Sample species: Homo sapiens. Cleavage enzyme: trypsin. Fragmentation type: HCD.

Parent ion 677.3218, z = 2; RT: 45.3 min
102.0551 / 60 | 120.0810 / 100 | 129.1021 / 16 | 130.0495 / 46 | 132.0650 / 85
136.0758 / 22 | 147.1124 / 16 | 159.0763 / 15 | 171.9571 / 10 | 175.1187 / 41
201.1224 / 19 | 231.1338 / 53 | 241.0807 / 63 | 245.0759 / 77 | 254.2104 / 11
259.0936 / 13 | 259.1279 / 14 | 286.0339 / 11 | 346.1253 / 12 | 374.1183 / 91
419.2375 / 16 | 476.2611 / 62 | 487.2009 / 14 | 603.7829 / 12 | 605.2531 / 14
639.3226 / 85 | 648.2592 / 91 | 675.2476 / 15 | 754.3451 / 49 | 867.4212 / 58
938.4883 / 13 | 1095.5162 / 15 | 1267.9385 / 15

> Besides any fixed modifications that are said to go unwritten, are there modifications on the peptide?
Modified: yes (acetylation on the N-terminus).

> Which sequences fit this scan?
[+42.0106]-SEDLLDYGPFR
Estimated confidence: confident

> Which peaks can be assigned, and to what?
102.0551 a1; 120.0810 Imm-F; 130.0495 b1; 136.0758 Imm-Y; 175.1187 y1; 241.0807 b2-18; 245.0759 internal ED; 259.0936 b2; 346.1253 a3; 374.1183 b3; 419.2375 y3; 476.2611 y4; 487.2009 b4; 603.7829 y10-18^2+; 639.3226 y5; 754.3451 y6; 867.4212 y7

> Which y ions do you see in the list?
y1, y3, y4, y5, y6 and y7.

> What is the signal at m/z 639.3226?
Assignment for m/z 639.3226: y5, i.e. the last 5 residues (YGPFR), charge 1+.

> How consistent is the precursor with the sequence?
Error in ppm: +3.1 (calculated m/z 677.3197).